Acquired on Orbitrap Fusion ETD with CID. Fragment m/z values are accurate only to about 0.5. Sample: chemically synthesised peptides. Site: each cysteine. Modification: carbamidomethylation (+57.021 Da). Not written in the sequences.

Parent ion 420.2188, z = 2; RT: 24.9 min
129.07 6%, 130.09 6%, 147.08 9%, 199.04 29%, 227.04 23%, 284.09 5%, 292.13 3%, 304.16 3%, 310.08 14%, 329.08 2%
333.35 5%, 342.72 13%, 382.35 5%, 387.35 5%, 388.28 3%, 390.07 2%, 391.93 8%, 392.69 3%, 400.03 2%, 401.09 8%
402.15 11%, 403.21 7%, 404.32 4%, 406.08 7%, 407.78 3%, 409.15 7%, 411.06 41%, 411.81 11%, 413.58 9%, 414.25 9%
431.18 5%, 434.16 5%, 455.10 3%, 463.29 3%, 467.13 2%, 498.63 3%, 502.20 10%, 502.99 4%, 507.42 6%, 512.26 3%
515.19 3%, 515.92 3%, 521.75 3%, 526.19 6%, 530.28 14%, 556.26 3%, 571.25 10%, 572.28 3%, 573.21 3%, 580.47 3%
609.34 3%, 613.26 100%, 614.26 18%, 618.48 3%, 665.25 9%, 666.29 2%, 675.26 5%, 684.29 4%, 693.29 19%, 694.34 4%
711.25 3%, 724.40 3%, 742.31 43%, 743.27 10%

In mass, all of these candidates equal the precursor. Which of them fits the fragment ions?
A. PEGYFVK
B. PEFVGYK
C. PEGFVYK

Select C (PEGFVYK). Matching b and y ions: 7 for A, 7 for B and 11 for C.

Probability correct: 0.99
Fragment assignments: 129.07 = y1-H2O | 147.08 = y1 | 199.04 = a2 | 227.04 = b2 | 284.09 = b3 | 292.13 = y2-H2O | 310.08 = y2 | 409.15 = y3 | 411.06 = prec-H2O^2 | 431.18 = b4 | 502.20 = a5 | 512.26 = b5-H2O | 530.28 = b5 | 556.26 = y4 | 613.26 = y5 | 614.26 = y5+i | 665.25 = a6 | 675.26 = b6-H2O | 693.29 = b6 | 694.34 = b6+i | 724.40 = y6-H2O | 742.31 = y6 | 743.27 = y6+i